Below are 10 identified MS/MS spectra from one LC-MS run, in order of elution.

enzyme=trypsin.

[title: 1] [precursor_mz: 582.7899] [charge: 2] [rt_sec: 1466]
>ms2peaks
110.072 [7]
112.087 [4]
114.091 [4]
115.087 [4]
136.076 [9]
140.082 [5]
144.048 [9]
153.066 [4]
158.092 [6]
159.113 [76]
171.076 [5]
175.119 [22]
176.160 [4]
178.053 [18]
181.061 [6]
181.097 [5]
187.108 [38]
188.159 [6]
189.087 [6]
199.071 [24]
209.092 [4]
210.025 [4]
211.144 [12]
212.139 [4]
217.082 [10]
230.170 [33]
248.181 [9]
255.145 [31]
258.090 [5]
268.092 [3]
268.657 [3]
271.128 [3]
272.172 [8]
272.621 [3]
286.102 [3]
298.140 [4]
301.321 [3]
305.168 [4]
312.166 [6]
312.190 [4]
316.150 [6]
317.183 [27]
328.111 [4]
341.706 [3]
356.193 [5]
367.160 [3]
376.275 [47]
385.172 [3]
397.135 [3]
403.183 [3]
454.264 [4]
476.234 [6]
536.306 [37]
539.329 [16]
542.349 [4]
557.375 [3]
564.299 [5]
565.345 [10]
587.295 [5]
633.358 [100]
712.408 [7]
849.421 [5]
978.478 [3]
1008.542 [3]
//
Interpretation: SVESEPC(cam)K(tmt) (99%)
Formula: C45[13C]4H82N11[15N]O18S
Interpreted peaks: {"a2": 159.113, "b2": 187.108, "internal-ES-CO": 189.087, "internal-ES-H2O": 199.071, "internal-ES": 217.082, "tag ion": 230.170, "internal-PC(cam)": 258.090, "b3-H2O": 298.140, "b3": 316.150, "y1": 376.275, "b4-H2O": 385.172, "b4": 403.183, "y2": 536.306, "y3": 633.358, "y6": 978.478}

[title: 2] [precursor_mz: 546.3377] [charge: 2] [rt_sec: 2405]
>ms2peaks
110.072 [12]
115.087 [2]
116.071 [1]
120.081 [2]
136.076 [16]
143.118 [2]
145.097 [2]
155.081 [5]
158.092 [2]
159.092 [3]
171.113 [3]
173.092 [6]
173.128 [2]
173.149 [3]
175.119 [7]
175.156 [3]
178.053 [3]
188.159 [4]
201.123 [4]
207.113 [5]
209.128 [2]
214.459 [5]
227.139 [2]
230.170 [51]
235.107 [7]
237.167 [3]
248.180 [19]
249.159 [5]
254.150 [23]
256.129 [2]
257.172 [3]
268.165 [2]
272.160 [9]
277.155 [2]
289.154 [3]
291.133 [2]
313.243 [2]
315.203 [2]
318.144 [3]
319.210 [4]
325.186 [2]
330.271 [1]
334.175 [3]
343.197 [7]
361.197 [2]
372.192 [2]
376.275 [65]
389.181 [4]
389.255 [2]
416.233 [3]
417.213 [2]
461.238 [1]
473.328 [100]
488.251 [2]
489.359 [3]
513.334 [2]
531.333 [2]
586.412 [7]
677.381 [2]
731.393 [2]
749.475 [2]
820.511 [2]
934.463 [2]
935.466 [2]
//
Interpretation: ATVAYIPK(tmt) (99%)
Formula: C49[13C]4H87N10[15N]O13
Interpreted peaks: {"imm. Y": 136.076, "internal-VA-CO": 143.118, "a2": 145.097, "b2-H2O": 155.081, "internal-VA": 171.113, "b2": 173.092, "internal-TV-CO": 173.128, "internal-TV": 201.123, "internal-AY-CO": 207.113, "tag ion": 230.170, "internal-AY": 235.107, "internal-YI-CO": 249.159, "b3-H2O": 254.150, "b3": 272.160, "internal-YI": 277.155, "a4": 315.203, "b4-H2O": 325.186, "internal-VAY": 334.175, "b4": 343.197, "y1": 376.275, "y2": 473.328, "b5-H2O": 488.251, "y3": 586.412, "y4": 749.475, "y5": 820.511}

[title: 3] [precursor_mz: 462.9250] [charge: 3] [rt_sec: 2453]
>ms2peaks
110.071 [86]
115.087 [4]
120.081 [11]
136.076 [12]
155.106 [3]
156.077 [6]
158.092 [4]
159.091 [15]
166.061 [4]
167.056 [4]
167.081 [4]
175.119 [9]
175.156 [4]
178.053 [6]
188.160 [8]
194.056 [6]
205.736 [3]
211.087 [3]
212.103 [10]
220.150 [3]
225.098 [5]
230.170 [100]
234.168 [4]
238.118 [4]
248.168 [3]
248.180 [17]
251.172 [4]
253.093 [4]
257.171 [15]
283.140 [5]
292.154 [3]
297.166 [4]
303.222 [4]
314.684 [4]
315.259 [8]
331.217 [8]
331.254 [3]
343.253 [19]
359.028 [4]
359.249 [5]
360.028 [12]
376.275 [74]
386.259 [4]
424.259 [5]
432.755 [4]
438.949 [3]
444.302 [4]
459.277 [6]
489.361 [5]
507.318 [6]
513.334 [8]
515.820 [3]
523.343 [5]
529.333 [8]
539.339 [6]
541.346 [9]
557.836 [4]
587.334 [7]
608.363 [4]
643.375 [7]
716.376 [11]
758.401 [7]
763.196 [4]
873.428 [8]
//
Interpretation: (tmt)-LWNDDHK(tmt) selected as M+1 (98%)
Formula: C57[13C]8H98N14[15N]2O17
Interpreted peaks: {"imm. H": 110.071, "imm. W": 159.091, "internal-DH-CO": 225.098, "tag ion": 230.170, "internal-DH": 253.093, "y2++": 257.171, "y3++": 314.684, "a1": 315.259, "b1": 343.253, "y1-NH3": 359.249, "y1": 376.275, "y2": 513.334, "b2": 529.333, "b3": 643.375, "b4": 758.401, "b5": 873.428}

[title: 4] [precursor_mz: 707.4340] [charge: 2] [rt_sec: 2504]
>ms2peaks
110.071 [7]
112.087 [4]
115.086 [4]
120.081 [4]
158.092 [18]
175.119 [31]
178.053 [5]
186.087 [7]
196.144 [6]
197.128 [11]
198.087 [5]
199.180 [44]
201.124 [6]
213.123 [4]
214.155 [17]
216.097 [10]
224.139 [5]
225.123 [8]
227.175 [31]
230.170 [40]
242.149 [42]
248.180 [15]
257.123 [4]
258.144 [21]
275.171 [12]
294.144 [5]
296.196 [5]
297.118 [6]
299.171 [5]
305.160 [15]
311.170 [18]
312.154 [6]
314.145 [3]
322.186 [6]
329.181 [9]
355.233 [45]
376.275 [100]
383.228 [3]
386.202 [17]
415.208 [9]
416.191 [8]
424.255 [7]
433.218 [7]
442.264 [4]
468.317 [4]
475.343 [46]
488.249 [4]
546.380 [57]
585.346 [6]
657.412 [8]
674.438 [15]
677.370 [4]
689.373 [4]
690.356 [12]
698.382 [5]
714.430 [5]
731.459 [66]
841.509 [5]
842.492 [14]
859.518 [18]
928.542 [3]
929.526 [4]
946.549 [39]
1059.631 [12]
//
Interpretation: LLQLSQGQAVK(tmt) (99%)
Formula: C60[13C]4H113N16[15N]O18
Interpreted peaks: {"internal-QG-CO": 158.092, "internal-QG": 186.087, "internal-SQ-H2O": 198.087, "a2": 199.180, "internal-LS": 201.124, "internal-LQ-CO": 214.155, "internal-SQ": 216.097, "b2": 227.175, "tag ion": 230.170, "internal-LQ": 242.149, "internal-GQA": 257.123, "internal-QAV": 299.171, "internal-QLS-H2O": 311.170, "internal-QGQ": 314.145, "internal-QLS": 329.181, "b3": 355.233, "y1": 376.275, "internal-LSQG": 386.202, "internal-LQLS": 442.264, "b4": 468.317, "y2": 475.343, "y3": 546.380, "y9-H2O++": 585.346, "y4-NH3": 657.412, "y4": 674.438, "y5-NH3": 714.430, "y5": 731.459, "y6-NH3": 842.492, "y6": 859.518, "y7-H2O": 928.542, "y7-NH3": 929.526, "y7": 946.549, "y8": 1059.631}

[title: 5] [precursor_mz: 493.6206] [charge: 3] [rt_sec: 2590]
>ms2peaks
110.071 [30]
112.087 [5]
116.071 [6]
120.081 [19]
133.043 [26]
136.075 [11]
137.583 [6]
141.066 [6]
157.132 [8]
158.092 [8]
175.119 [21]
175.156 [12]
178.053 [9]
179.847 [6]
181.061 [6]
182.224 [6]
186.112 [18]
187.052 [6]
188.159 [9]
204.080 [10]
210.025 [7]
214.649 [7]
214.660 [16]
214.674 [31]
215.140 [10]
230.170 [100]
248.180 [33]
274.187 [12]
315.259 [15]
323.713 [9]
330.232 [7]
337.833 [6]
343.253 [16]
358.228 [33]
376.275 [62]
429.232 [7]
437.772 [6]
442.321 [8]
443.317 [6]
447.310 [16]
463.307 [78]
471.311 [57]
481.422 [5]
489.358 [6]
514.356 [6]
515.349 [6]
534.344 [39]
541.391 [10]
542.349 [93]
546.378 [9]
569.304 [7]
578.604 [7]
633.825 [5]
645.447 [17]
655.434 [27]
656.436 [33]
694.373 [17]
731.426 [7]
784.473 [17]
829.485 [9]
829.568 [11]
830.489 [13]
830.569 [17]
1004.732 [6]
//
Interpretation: (tmt)-QLALEC(cam)ASK(tmt) selected as M+1 (99%)
Formula: C58[13C]8H114N14[15N]2O19S
Interpreted peaks: {"imm. C(cam)": 133.043, "tag ion": 230.170, "a1": 330.232, "b1": 358.228, "y1": 376.275, "a2": 443.317, "y2": 463.307, "b2": 471.311, "a3": 514.356, "y3": 534.344, "b3": 542.349, "b4": 655.434, "b4 13C": 656.436, "y4": 694.373, "b5": 784.473}

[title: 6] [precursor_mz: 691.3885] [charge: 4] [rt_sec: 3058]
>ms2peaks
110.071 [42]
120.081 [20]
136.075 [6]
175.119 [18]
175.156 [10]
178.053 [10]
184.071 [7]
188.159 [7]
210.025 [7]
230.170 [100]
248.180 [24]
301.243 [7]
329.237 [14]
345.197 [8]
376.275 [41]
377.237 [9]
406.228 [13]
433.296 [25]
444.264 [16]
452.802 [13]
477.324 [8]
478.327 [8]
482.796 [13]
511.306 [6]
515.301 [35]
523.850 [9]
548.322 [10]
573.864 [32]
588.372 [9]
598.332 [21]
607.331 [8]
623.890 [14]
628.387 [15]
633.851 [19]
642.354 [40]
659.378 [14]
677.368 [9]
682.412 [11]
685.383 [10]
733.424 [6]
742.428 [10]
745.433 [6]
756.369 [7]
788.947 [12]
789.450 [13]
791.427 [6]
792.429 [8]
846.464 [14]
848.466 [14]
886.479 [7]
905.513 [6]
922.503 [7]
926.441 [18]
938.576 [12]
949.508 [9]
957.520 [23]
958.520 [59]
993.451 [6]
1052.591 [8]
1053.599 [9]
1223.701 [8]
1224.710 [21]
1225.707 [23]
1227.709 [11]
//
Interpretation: (tmt)-GLDINSGALDSNEAEAEIK(tmt)K(tmt) selected as M+1 (99%)
Formula: C110[13C]12H204N27[15N]3O41
Interpreted peaks: {"tag ion": 230.170, "y1": 376.275, "b3": 515.301, "y5++": 523.850, "y6++": 588.372, "y7++": 623.890, "b4": 628.387, "b5": 742.428, "y9++": 745.433, "y10++": 788.947, "y10++ 13C": 789.450, "y11++": 846.464, "b7": 886.479, "b8": 957.520, "y14-NH3++": 958.520, "b9-H2O": 1052.591, "b9-H2O 13C": 1053.599}

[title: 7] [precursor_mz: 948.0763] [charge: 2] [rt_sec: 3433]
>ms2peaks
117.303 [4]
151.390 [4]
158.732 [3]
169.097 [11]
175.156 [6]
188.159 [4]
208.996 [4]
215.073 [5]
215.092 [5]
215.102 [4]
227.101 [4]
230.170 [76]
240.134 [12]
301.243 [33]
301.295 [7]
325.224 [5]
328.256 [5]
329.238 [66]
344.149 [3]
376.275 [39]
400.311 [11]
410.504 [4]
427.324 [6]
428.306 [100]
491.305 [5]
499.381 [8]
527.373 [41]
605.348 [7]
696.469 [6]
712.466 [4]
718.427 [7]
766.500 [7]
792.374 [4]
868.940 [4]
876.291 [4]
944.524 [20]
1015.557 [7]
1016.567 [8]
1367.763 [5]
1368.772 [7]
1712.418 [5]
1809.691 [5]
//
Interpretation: (tmt)-VVVPAAIAPEINDK(tmt) selected as M+1 (99%)
Formula: C81[13C]8H150N18[15N]2O24
Interpreted peaks: {"internal-PA": 169.097, "internal-PE": 227.101, "tag ion": 230.170, "internal-PAA": 240.134, "a1": 301.243, "b1": 329.238, "y1": 376.275, "a2": 400.311, "b2": 428.306, "y2": 491.305, "a3": 499.381, "b3": 527.373, "y3": 605.348, "y4": 718.427, "b6": 766.500, "y6": 944.524, "y7": 1015.557, "y7 13C": 1016.567, "y11": 1367.763, "y11 13C": 1368.772}

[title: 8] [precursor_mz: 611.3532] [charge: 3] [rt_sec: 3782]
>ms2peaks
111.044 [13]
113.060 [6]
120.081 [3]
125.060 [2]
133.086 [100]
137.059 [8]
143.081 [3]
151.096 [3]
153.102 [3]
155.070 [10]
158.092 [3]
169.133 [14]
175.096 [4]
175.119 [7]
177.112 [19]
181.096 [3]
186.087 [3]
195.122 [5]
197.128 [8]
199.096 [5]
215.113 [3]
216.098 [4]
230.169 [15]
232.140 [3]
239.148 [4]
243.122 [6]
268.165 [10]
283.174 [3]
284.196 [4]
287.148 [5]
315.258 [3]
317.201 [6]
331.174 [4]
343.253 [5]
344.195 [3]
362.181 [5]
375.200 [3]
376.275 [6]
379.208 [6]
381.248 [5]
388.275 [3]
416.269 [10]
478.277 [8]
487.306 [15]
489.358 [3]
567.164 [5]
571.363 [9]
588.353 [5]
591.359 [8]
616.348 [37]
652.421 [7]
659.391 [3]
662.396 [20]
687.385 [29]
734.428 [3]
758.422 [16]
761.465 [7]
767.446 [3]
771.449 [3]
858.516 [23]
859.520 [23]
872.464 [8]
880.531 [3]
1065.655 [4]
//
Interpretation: (tmt)-SVAEAANTPVALVFGR selected as M+1 (90%)
Formula: C79[13C]4H136N21[15N]O24
Interpreted peaks: {"imm. F": 120.081, "y1-NH3": 158.092, "y1": 175.119, "y2-NH3": 215.113, "tag ion": 230.169, "y2": 232.140, "internal-PVA": 268.165, "internal-VAL": 284.196, "b1": 317.201, "y3-NH3": 362.181, "y3": 379.208, "internal-PVAL": 381.248, "a2": 388.275, "b2": 416.269, "y4": 478.277, "b3": 487.306, "a4": 588.353, "y5": 591.359, "b4": 616.348, "a5": 659.391, "y6": 662.396, "b5": 687.385, "b6": 758.422, "y7": 761.465, "y8": 858.516, "y8 13C": 859.520, "b7": 872.464}

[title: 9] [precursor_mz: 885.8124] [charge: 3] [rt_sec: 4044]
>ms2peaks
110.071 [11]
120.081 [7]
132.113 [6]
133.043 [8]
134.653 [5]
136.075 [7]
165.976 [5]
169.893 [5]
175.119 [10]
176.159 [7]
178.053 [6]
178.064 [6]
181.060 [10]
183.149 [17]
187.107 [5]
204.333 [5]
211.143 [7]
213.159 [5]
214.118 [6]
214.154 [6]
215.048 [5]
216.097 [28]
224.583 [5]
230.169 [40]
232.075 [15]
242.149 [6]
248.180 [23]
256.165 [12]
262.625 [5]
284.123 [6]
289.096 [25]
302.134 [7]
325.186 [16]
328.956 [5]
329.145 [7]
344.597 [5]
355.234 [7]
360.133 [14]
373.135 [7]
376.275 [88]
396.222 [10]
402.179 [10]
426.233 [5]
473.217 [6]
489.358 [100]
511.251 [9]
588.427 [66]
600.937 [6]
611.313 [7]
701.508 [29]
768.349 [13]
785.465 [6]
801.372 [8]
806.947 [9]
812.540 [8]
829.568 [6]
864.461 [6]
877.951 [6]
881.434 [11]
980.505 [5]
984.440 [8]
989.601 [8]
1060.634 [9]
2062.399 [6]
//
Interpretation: SQPLNADQELVSDVVAC(cam)QLVIK(tmt) (90%)
Formula: C112[13C]4H196N29[15N]O38S
Interpreted peaks: {"imm. C(cam)": 133.043, "internal-PL-CO": 183.149, "internal-VS": 187.107, "internal-PL": 211.143, "internal-LV": 213.159, "internal-QL-CO": 214.154, "b2": 216.097, "tag ion": 230.169, "internal-AC(cam)": 232.075, "internal-QL": 242.149, "internal-VSD-H2O": 284.123, "internal-C(cam)Q": 289.096, "internal-VSD": 302.134, "internal-PLN": 325.186, "internal-AC(cam)Q": 360.133, "internal-DQE": 373.135, "y1": 376.275, "internal-PLNA": 396.222, "internal-C(cam)QL": 402.179, "b4": 426.233, "internal-AC(cam)QL": 473.217, "y2": 489.358, "internal-PLNAD": 511.251, "y3": 588.427, "b6": 611.313, "y4": 701.508, "y5-NH3": 812.540, "y5": 829.568, "y6": 989.601, "y7": 1060.634}

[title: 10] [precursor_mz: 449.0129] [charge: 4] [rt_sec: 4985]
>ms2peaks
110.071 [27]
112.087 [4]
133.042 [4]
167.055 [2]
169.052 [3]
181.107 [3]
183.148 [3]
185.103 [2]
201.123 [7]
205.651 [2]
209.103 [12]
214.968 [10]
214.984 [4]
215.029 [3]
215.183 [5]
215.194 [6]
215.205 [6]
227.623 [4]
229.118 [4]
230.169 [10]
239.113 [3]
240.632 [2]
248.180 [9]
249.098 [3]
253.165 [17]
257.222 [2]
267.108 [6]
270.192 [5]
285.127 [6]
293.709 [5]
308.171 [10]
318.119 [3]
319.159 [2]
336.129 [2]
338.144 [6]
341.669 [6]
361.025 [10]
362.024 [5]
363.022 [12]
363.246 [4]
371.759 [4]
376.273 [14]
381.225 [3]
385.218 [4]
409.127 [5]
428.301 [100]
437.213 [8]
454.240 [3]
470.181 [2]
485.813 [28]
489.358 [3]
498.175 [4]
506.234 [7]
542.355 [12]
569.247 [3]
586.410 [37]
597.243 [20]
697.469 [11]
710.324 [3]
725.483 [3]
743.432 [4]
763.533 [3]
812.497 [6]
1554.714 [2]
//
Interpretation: VAHEC(cam)ILDIRPLK(tmt) (99%)
Formula: C77[13C]4H138N21[15N]O21S
Interpreted peaks: {"imm. H": 110.071, "imm. R-NH3": 112.087, "imm. C(cam)": 133.042, "internal-AH-CO": 181.107, "internal-LD-CO": 201.123, "internal-AH": 209.103, "internal-LD": 229.118, "tag ion": 230.169, "internal-HE-CO": 239.113, "internal-HE-H2O": 249.098, "internal-HE": 267.108, "internal-IR": 270.192, "y3++": 293.709, "b3": 308.171, "internal-AHE": 338.144, "y4-NH3++": 363.246, "y4++": 371.759, "y1": 376.273, "internal-DIR": 385.218, "y5++": 428.301, "b4": 437.213, "y6++": 485.813, "y2": 489.358, "internal-AHEC(cam)": 498.175, "y7++": 542.355, "a5": 569.247, "y3": 586.410, "b5": 597.243, "b6": 710.324, "y4-NH3": 725.483, "y10++": 743.432}